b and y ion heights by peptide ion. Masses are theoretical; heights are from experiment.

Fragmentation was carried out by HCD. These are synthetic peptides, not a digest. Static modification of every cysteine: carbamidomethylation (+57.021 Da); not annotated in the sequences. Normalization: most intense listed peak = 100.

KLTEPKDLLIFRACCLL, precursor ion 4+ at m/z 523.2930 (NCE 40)
1) Mz 132.102 Int 100 [y1+]
2) Mz 242.186 Int 21 [b2+]
3) Mz 245.186 Int 14 [y2+]
4) Mz 343.234 Int 10 [b3+]
5) Mz 349.216 Int 2 [b6++]
6) Mz 406.729 Int 25 [b7++]
7) Mz 463.271 Int 43 [b8++]
8) Mz 472.277 Int 42 [b4+]
9) Mz 485.629 Int 4 [b12+++]
10) Mz 519.813 Int 18 [b9++]
11) Mz 562.652 Int 8 [b14+++]
12) Mz 569.329 Int 11 [b5+]
13) Mz 576.355 Int 3 [b10++]
14) Mz 697.424 Int 19 [b6+]
15) Mz 727.940 Int 4 [b12++]
16) Mz 761.418 Int 8 [y12++]
17) Mz 812.451 Int 18 [b7+]
18) Mz 843.474 Int 15 [b14++]
19) Mz 923.489 Int 6 [b15++]
20) Mz 925.535 Int 13 [b8+]
21) Mz 1038.619 Int 12 [b9+]

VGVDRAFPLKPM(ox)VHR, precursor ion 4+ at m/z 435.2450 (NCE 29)
1) Mz 157.097 Int 4 [b2+]
2) Mz 175.119 Int 9 [y1+]
3) Mz 219.116 Int 1 [y5+++]
4) Mz 312.178 Int 1 [y2+]
5) Mz 328.171 Int 22 [y5++]
6) Mz 331.860 Int 2 [y8+++]
7) Mz 373.203 Int 1 [b7++]
8) Mz 392.218 Int 4 [y6++]
9) Mz 411.246 Int 2 [y3+]
10) Mz 448.760 Int 1 [y7++]
11) Mz 456.596 Int 4 [y11+++]
12) Mz 494.938 Int 3 [y12+++]
13) Mz 497.287 Int 9 [y8++]
14) Mz 527.294 Int 2 [b5+]
15) Mz 527.961 Int 15 [y13+++]
16) Mz 542.319 Int 2 [b10++]
17) Mz 546.968 Int 100 [y14+++]
18) Mz 558.282 Int 2 [y4+]
19) Mz 570.821 Int 2 [y9++]
20) Mz 598.331 Int 2 [b6+]
21) Mz 606.340 Int 1 [y10++]
22) Mz 655.334 Int 29 [y5+]
23) Mz 741.904 Int 1 [y12++]
24) Mz 745.399 Int 2 [b7+]
25) Mz 783.429 Int 3 [y6+]
26) Mz 896.513 Int 1 [y7+]

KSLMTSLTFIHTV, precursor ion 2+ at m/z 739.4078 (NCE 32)
1) Mz 110.071 Int 100 [imm H]
2) Mz 216.134 Int 13 [b2+]
3) Mz 219.134 Int 14 [y2+]
4) Mz 329.218 Int 8 [b3+]
5) Mz 356.193 Int 74 [y3+]
6) Mz 460.259 Int 15 [b4+]
7) Mz 469.277 Int 13 [y4+]
8) Mz 561.307 Int 5 [b5+]
9) Mz 616.345 Int 16 [y5+]
10) Mz 630.344 Int 46 [b11++]
11) Mz 648.339 Int 5 [b6+]
12) Mz 680.868 Int 27 [b12++]
13) Mz 717.393 Int 14 [y6+]
14) Mz 761.423 Int 11 [b7+]
15) Mz 830.477 Int 9 [y7+]
16) Mz 862.470 Int 13 [b8+]
17) Mz 917.509 Int 16 [y8+]
18) Mz 1009.539 Int 32 [b9+]
19) Mz 1018.557 Int 23 [y9+]
20) Mz 1122.623 Int 61 [b10+]
21) Mz 1149.597 Int 15 [y10+]
22) Mz 1259.682 Int 4 [b11+]
23) Mz 1262.681 Int 11 [y11+]
24) Mz 1349.713 Int 19 [y12+]

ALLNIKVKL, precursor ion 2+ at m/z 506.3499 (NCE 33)
1) Mz 132.102 Int 100 [y1+]
2) Mz 185.128 Int 44 [b2+]
3) Mz 260.197 Int 68 [y2+]
4) Mz 359.265 Int 28 [y3+]
5) Mz 414.289 Int 27 [y7++]
6) Mz 487.360 Int 17 [y4+]
7) Mz 714.487 Int 51 [y6+]
8) Mz 827.571 Int 45 [y7+]

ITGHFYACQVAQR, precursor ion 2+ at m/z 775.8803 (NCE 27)
1) Mz 175.119 Int 14 [y1+]
2) Mz 303.178 Int 6 [y2+]
3) Mz 374.215 Int 18 [y3+]
4) Mz 409.219 Int 42 [b4+]
5) Mz 473.283 Int 8 [y4+]
6) Mz 556.288 Int 39 [b5+]
7) Mz 571.774 Int 2 [y9++]
8) Mz 601.342 Int 9 [y5+]
9) Mz 640.304 Int 40 [y10++]
10) Mz 668.814 Int 64 [y11++]
11) Mz 719.338 Int 68 [y12++]
12) Mz 719.351 Int 68 [b6+]
13) Mz 761.372 Int 29 [y6+]
14) Mz 790.388 Int 12 [b7+]
15) Mz 832.409 Int 55 [y7+]
16) Mz 950.419 Int 4 [b8+]
17) Mz 995.473 Int 100 [y8+]
18) Mz 1078.477 Int 5 [b9+]
19) Mz 1142.541 Int 94 [y9+]
20) Mz 1177.546 Int 13 [b10+]
21) Mz 1248.583 Int 3 [b11+]
22) Mz 1279.600 Int 3 [y10+]
23) Mz 1336.621 Int 12 [y11+]
24) Mz 1376.642 Int 6 [b12+]

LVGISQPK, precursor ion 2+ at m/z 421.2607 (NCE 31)
1) Mz 147.113 Int 2 [y1+]
2) Mz 213.160 Int 16 [b2+]
3) Mz 244.166 Int 55 [y2+]
4) Mz 270.181 Int 6 [b3+]
5) Mz 286.674 Int 1 [y5++]
6) Mz 364.719 Int 1 [y7++]
7) Mz 372.224 Int 2 [y3+]
8) Mz 459.256 Int 16 [y4+]
9) Mz 572.340 Int 4 [y5+]
10) Mz 629.362 Int 100 [y6+]
11) Mz 728.430 Int 15 [y7+]

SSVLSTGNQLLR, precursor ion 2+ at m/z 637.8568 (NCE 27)
1) Mz 175.071 Int 7 [b2+]
2) Mz 175.119 Int 8 [y1+]
3) Mz 274.140 Int 55 [b3+]
4) Mz 288.203 Int 7 [y2+]
5) Mz 387.224 Int 15 [b4+]
6) Mz 401.233 Int 2 [y7++]
7) Mz 401.287 Int 4 [y3+]
8) Mz 444.749 Int 2 [y8++]
9) Mz 474.256 Int 4 [b5+]
10) Mz 501.291 Int 7 [y9++]
11) Mz 529.346 Int 3 [y4+]
12) Mz 550.825 Int 3 [y10++]
13) Mz 575.304 Int 1 [b6+]
14) Mz 594.341 Int 1 [y11++]
15) Mz 632.325 Int 1 [b7+]
16) Mz 643.389 Int 6 [y5+]
17) Mz 700.410 Int 34 [y6+]
18) Mz 746.368 Int 1 [b8+]
19) Mz 801.458 Int 38 [y7+]
20) Mz 874.427 Int 1 [b9+]
21) Mz 888.490 Int 100 [y8+]
22) Mz 987.511 Int 1 [b10+]
23) Mz 1001.574 Int 40 [y9+]
24) Mz 1100.642 Int 3 [y10+]

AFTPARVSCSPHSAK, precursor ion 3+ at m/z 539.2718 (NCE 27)
1) Mz 147.113 Int 3 [y1+]
2) Mz 218.150 Int 1 [y2+]
3) Mz 219.113 Int 25 [b2+]
4) Mz 305.182 Int 2 [y3+]
5) Mz 320.160 Int 10 [b3+]
6) Mz 600.301 Int 3 [y11++]
7) Mz 626.326 Int 3 [y6+]
8) Mz 648.828 Int 100 [y12++]
9) Mz 699.351 Int 82 [y13++]
10) Mz 735.351 Int 1 [b14++]
11) Mz 772.886 Int 4 [y14++]

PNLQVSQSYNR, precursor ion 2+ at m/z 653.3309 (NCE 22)
1) Mz 175.119 Int 9 [y1+]
2) Mz 212.103 Int 62 [b2+]
3) Mz 289.162 Int 9 [y2+]
4) Mz 325.187 Int 50 [b3+]
5) Mz 452.225 Int 6 [y3+]
6) Mz 453.246 Int 44 [b4+]
7) Mz 491.241 Int 3 [y8++]
8) Mz 539.257 Int 23 [y4+]
9) Mz 547.783 Int 5 [y9++]
10) Mz 552.314 Int 53 [b5+]
11) Mz 604.805 Int 8 [y10++]
12) Mz 639.346 Int 11 [b6+]
13) Mz 667.316 Int 16 [y5+]
14) Mz 754.348 Int 100 [y6+]
15) Mz 767.405 Int 7 [b7+]
16) Mz 853.416 Int 57 [y7+]
17) Mz 854.437 Int 22 [b8+]
18) Mz 981.475 Int 39 [y8+]
19) Mz 1094.559 Int 40 [y9+]
20) Mz 1208.602 Int 10 [y10+]

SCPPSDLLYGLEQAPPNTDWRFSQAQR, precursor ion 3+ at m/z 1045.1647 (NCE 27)
1) Mz 175.119 Int 16 [y1+]
2) Mz 345.123 Int 62 [b3+]
3) Mz 539.781 Int 45 [y8++]
4) Mz 644.234 Int 18 [b6+]
5) Mz 757.319 Int 11 [b7+]
6) Mz 801.892 Int 100 [y13++]
7) Mz 837.411 Int 28 [y14++]
8) Mz 870.403 Int 16 [b8+]
9) Mz 901.440 Int 20 [y15++]
10) Mz 965.961 Int 30 [y16++]
11) Mz 1022.503 Int 16 [y17++]
12) Mz 1033.466 Int 23 [b9+]
13) Mz 1051.014 Int 72 [y18++]
14) Mz 1078.554 Int 15 [y8+]
15) Mz 1132.546 Int 93 [y19++]
16) Mz 1189.088 Int 60 [y20++]
17) Mz 1245.630 Int 39 [y21++]
18) Mz 1303.143 Int 10 [y22++]
19) Mz 1346.659 Int 10 [y23++]
20) Mz 1395.186 Int 98 [y24++]
21) Mz 1531.710 Int 10 [b14+]

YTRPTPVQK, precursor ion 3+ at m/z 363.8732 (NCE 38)
1) Mz 147.113 Int 100 [y1+]
2) Mz 211.113 Int 19 [b3++]
3) Mz 236.150 Int 16 [y4++]
4) Mz 259.640 Int 4 [b4++]
5) Mz 265.118 Int 13 [b2+]
6) Mz 275.171 Int 64 [y2+]
7) Mz 374.240 Int 47 [y3+]
8) Mz 421.219 Int 92 [b3+]
9) Mz 463.775 Int 11 [y8++]
10) Mz 471.293 Int 60 [y4+]
11) Mz 518.272 Int 9 [b4+]
12) Mz 572.340 Int 8 [y5+]
13) Mz 619.320 Int 74 [b5+]
14) Mz 669.393 Int 29 [y6+]

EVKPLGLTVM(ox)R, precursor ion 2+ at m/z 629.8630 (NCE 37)
1) Mz 175.119 Int 11 [y1+]
2) Mz 229.118 Int 4 [b2+]
3) Mz 419.755 Int 2 [b8++]
4) Mz 421.223 Int 1 [y3+]
5) Mz 451.760 Int 4 [y8++]
6) Mz 515.807 Int 5 [y9++]
7) Mz 522.270 Int 4 [y4+]
8) Mz 635.354 Int 1 [y5+]
9) Mz 692.376 Int 9 [y6+]
10) Mz 805.460 Int 6 [y7+]
11) Mz 838.503 Int 100 [b8+]
12) Mz 902.513 Int 20 [y8+]
13) Mz 1030.608 Int 1 [y9+]

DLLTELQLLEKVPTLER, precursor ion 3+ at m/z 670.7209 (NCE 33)
1) Mz 175.119 Int 15 [y1+]
2) Mz 229.118 Int 71 [b2+]
3) Mz 342.202 Int 20 [b3+]
4) Mz 518.293 Int 9 [y4+]
5) Mz 615.346 Int 76 [y5+]
6) Mz 663.393 Int 12 [y11++]
7) Mz 714.414 Int 18 [y6+]
8) Mz 719.935 Int 18 [y12++]
9) Mz 784.456 Int 18 [y13++]
10) Mz 834.980 Int 100 [y14++]
11) Mz 842.509 Int 18 [y7+]
12) Mz 891.522 Int 47 [y15++]
13) Mz 971.552 Int 16 [y8+]
14) Mz 1084.636 Int 17 [y9+]

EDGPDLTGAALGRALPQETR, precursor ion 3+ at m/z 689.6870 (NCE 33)
1) Mz 175.119 Int 7 [y1+]
2) Mz 245.077 Int 2 [b2+]
3) Mz 276.167 Int 14 [y2+]
4) Mz 302.098 Int 1 [b3+]
5) Mz 315.664 Int 2 [y5++]
6) Mz 485.775 Int 1 [y8++]
7) Mz 514.286 Int 5 [y9++]
8) Mz 570.828 Int 4 [y10++]
9) Mz 606.346 Int 8 [y11++]
10) Mz 630.321 Int 9 [y5+]
11) Mz 641.865 Int 7 [y12++]
12) Mz 670.376 Int 65 [y13++]
13) Mz 720.900 Int 100 [y14++]
14) Mz 743.405 Int 2 [y6+]
15) Mz 777.442 Int 36 [y15++]
16) Mz 814.442 Int 2 [y7+]
17) Mz 834.955 Int 21 [y16++]
18) Mz 883.481 Int 11 [y17++]
19) Mz 911.992 Int 16 [y18++]
20) Mz 969.506 Int 2 [y19++]